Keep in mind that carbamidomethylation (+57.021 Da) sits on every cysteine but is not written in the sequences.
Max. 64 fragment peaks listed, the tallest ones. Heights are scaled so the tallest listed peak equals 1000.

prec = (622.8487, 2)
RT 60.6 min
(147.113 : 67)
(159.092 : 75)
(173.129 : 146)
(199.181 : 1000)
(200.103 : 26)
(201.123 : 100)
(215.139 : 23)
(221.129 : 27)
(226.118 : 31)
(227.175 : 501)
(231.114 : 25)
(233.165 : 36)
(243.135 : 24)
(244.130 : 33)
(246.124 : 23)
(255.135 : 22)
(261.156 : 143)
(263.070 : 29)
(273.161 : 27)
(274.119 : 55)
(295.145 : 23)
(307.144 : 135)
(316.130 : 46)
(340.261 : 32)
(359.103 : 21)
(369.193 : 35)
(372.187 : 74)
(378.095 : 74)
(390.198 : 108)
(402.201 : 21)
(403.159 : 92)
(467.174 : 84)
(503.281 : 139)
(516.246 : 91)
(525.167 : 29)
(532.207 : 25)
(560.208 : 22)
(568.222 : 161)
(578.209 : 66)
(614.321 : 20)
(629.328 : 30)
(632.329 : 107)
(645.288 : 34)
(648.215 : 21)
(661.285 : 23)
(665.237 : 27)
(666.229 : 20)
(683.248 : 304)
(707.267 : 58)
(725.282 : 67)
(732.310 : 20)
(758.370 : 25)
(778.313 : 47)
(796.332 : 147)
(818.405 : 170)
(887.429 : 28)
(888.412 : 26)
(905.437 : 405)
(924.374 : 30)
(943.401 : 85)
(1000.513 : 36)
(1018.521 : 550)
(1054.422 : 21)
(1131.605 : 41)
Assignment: LILSWELENK (prob. 99%)
Modified residues: none | Theoretical neutral mass: 1243.6812 Da | Intensity explained: 65% | Backbone bonds with an ion: 9 of 9 | Precursor neutral mass: 1243.683 Da
Assigned peaks: {"147.11": "y1+", "159.09": "immonium W", "199.18": "a2+", "215.14": "int. EL-CO", "227.18": "b2+", "243.14": "int. EL", "244.13": "y2-NH3+", "246.12": "int. SW-CO", "261.16": "y2+", "274.12": "int. SW", "316.13": "int. WE", "340.26": "b3+", "372.19": "y3-H2O+", "390.20": "y3+", "403.16": "int. SWE", "503.28": "y4+", "516.25": "int. LSWE", "614.32": "y5-H2O+", "632.33": "y5+", "818.41": "y6+", "887.43": "y7-H2O+", "888.41": "y7-NH3+", "905.44": "y7+", "1000.51": "y8-H2O+", "1018.52": "y8+", "1131.61": "y9+"}
Likely co-fragmented peptide: TVM[Oxidation]DDFAQFLDTCCK [z=3] - b2+ 201.12, y2+ 307.14, y3+ 467.17, y4+ 568.22, b5+ 578.21, y5+ 683.25, b6+ 725.28, y6+ 796.33, b8+ 924.37, y7+ 943.40

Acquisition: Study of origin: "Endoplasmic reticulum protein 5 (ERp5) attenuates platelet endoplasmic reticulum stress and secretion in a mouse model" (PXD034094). The sample was sourced from Mus musculus. The study asks how loss of the intracellular protein disulphide isomerase ERp5 (Pdia6) affects platelet ER stress and secretion, using mice with a platelet-specific ERp5 knockout (Pf4Cre+/ERp5fl/fl) and wild-type controls. Platelet lysates and thrombin-activated releasates were profiled by label-free proteomics. Sample conditions: genotype: wild type; material: platelet releasate; treatment: thrombin 0.5 U/ml; time: 5 min; sex: male. Protein digestion was performed with trypsin. Instrument used: Q Exactive HF. Fragmentation used: HCD.